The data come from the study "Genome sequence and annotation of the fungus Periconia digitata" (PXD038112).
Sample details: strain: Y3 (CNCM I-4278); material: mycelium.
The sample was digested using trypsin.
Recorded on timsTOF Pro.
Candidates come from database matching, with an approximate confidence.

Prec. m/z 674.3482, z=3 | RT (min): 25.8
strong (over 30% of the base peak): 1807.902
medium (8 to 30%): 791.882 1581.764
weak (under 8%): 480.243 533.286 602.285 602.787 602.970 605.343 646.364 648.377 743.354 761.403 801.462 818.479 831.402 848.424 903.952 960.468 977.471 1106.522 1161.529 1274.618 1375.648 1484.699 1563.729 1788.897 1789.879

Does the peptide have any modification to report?
No, nothing to report.

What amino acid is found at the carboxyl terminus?
K (lysine).

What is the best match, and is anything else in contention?
TIPKPPPSPEESDLASDLK
Certainty: 99%

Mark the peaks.
ion	m/z
y9-H2O++	480.24
y5	533.29
y11++	602.29
y17+++	602.97
y6	646.36
y7	761.40
b8-NH3	801.46
b8	818.48
y8-NH3	831.40
y8	848.42
y17++	903.95
y9-NH3	960.47
y9	977.47
y10	1106.52
b13	1375.65
y14	1484.70
y15-H2O	1563.73
y15	1581.76
y17-H2O	1788.90
y17-NH3	1789.88